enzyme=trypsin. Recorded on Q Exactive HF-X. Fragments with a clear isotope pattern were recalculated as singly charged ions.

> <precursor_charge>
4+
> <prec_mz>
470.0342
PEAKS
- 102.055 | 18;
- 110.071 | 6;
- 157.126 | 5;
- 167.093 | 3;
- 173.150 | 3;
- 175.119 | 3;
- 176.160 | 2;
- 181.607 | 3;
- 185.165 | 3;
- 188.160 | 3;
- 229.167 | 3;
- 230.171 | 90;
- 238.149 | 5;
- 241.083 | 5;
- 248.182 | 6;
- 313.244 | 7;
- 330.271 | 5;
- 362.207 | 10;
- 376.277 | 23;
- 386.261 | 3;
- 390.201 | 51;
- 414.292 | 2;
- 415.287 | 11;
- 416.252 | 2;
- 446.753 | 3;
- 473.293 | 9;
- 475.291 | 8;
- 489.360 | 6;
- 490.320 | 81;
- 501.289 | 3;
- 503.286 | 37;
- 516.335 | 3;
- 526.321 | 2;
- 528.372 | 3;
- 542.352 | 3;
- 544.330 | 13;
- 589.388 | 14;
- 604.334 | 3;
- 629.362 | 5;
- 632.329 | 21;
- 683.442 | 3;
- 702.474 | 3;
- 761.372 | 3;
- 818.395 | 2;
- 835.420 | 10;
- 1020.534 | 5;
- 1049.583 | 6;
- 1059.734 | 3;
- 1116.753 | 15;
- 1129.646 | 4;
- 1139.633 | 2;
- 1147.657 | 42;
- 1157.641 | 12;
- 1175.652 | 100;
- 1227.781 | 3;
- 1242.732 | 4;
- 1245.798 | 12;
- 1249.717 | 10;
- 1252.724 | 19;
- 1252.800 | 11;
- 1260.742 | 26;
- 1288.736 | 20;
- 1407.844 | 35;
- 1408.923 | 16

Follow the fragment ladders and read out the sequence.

For the precursor at m/z 470.0342 in charge state 4+, the neutral mass is 1876.108 Da.

y series, read from the C-terminus, beginning at water plus a proton (19.018):
y1 376.277: +357.259 = K(+229.16)
y2 490.320: +114.043 = N
y3 589.388: +99.068 = V
y4 702.474: +113.086 = L/I
y5 1059.734: +357.260 = K(+229.16)
y6 1116.753: +57.019 = G
y7 1245.798: +129.045 = E
Taking the last y ion from MH+ leaves 631.32 = a stretch of undetermined residues

b series, N-terminal residue first, counted from a proton (1.007):
b1 390.201: +389.194 = C(+57.02) with the terminal +229.16
b2 503.286: +113.085 = L/I
b3 632.329: +129.043 = E
b4 761.372: +129.043 = E
b5 818.395: +57.023 = G
b6 1175.652: +357.257 = K(+229.16)
b7 1288.736: +113.084 = L/I
Subtracting water and the last b ion from MH+: 570.37 = a stretch of undetermined residues

The matching sequence is [TMT6plex]-C[Carbamidomethyl]LEEGK[TMT6plex]LVNK[TMT6plex], which has a calculated mass of 1876.106 Da. The mass differences alone cannot distinguish L from I.

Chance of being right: 99%
Peaks accounted for:
- E immonium, 102.055
- intact tag, 230.171
- a1, 362.207
- y1, 376.277
- b1, 390.201
- internal GK[TMT6plex], 415.287
- y2-17, 473.293
- a2, 475.291
- y2, 490.320
- b2, 503.286
- internal EGK[TMT6plex]-18, 526.321
- internal GK[TMT6plex]L, 528.372
- internal EGK[TMT6plex], 544.330
- y3, 589.388
- a3, 604.334
- b3, 632.329
- y4, 702.474
- b4, 761.372
- b5, 818.395
- y5, 1059.734
- y6, 1116.753
- a6, 1147.657
- b6-18, 1157.641
- b6, 1175.652
- y7-18, 1227.781
- y7, 1245.798
- a7, 1260.742
- b7, 1288.736